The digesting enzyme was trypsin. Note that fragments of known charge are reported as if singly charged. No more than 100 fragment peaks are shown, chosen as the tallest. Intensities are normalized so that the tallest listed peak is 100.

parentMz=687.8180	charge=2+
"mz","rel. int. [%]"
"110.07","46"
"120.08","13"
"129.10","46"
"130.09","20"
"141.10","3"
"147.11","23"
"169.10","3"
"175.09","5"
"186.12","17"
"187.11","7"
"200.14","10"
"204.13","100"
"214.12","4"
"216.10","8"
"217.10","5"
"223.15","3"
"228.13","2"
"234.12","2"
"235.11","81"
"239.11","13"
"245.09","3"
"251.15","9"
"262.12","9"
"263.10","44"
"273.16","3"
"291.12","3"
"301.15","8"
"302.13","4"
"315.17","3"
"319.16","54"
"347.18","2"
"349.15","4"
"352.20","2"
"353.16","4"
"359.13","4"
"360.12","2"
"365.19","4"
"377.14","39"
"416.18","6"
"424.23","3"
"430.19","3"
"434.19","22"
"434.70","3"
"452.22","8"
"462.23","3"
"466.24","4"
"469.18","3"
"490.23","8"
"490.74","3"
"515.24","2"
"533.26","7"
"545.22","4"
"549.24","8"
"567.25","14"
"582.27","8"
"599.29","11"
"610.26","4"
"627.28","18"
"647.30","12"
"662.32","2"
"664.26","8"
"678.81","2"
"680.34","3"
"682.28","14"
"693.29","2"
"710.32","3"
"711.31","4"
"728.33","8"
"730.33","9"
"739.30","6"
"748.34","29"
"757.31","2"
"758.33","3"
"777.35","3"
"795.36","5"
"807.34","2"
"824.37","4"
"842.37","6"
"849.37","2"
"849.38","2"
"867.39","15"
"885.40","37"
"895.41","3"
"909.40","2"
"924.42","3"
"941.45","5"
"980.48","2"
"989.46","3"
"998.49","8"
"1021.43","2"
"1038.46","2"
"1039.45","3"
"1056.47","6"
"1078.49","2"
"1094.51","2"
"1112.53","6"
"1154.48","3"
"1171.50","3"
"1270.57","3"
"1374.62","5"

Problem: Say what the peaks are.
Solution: 147.11 is y1 +K, 204.13 is y2 +G, 319.16 is y3 +N[Deamidated], 434.19 is y4 +D, 533.26 is y5 +V, 647.30 is y6 +N, 748.34 is y7 +T, 885.40 is y8 +H, 998.49 is y9 +L, 1112.53 is y10 +N, 263.10 is b2 +DF, 377.14 is b3 +N, 490.23 is b4 +L, 627.28 is b5 +H, 728.33 is b6 +T, 842.37 is b7 +N, 941.45 is b8 +V, 1056.47 is b9 +D, 1171.50 is b10 +N[Deamidated], 129.10 is y1-H2O, 130.09 is y1-NH3, 186.12 is y2-H2O, 187.11 is y2-NH3, 301.15 is y3-H2O, 302.13 is y3-NH3, 416.18 is y4-H2O, 515.24 is y5-H2O, 730.33 is y7-H2O, 867.39 is y8-H2O, 980.48 is y9-H2O, 490.74 is y9-H2O++, 1094.51 is y10-H2O, 245.09 is b2-H2O, 359.13 is b3-H2O, 360.12 is b3-NH3, 610.26 is b5-NH3, 710.32 is b6-H2O, 711.31 is b6-NH3, 824.37 is b7-H2O, 924.42 is b8-NH3, 1038.46 is b9-H2O, 1039.45 is b9-NH3, 1154.48 is b10-NH3, 235.11 is a2, 349.15 is a3, 462.23 is a4, 599.29 is a5, 678.81 is precursor-H2O++, 1374.62 is precursor, 200.14 is int. NL-CO, 214.12 is int. NV, 216.10 is int. TN, 223.15 is int. LH-CO, 228.13 is int. NL, 234.12 is int. FN-CO, 239.11 is int. HT, 251.15 is int. LH, 262.12 is int. FN, 315.17 is int. TNV, 352.20 is int. LHT, 353.16 is int. HTN, 365.19 is int. NLH, 430.19 is int. TNVD, 452.22 is int. HTNV, 466.24 is int. NLHT, 110.07 is immonium H, 120.08 is immonium F

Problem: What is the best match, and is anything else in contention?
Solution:
- DFNLHTNVDN[Deamidated]GK 0.99

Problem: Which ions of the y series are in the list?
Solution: y1, y2, y3, y4, y5, y6, y7, y8, y9 and y10.

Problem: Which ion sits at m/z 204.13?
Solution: That's y2 at m/z 204.13, in other words the last 2 residues (GK), charge 1+.